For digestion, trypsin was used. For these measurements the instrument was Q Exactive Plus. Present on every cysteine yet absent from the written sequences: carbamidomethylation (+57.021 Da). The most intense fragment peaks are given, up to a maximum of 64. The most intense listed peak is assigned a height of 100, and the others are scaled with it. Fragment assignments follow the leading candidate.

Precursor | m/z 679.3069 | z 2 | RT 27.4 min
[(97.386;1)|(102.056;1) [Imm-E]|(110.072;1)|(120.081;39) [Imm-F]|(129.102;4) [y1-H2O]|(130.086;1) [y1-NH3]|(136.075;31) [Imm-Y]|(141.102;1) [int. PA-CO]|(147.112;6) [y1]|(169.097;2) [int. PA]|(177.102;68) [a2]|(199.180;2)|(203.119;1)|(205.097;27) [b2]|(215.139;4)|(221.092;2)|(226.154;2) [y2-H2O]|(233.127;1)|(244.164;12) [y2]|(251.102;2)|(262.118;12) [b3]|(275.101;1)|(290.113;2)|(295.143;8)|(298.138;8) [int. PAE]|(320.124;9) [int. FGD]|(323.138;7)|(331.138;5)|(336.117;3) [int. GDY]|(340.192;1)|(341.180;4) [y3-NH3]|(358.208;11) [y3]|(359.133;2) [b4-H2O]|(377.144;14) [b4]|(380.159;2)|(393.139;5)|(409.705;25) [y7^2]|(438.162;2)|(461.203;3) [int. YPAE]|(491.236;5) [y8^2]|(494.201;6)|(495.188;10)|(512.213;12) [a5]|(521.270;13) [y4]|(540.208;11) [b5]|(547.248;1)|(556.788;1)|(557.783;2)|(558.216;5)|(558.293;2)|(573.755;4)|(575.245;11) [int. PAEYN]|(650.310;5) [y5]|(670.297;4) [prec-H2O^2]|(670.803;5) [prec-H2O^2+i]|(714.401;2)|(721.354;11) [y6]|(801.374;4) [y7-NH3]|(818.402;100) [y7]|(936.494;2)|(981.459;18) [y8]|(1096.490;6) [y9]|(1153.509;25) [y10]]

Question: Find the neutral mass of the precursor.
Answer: That works out to 1356.599 Da: (m/z − 1.00728) × 2.

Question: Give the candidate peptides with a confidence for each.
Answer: GFGDYPAEYNPK [99%]

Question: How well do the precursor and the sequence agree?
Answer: Calculated m/z: 679.3066; error: +0.5 ppm.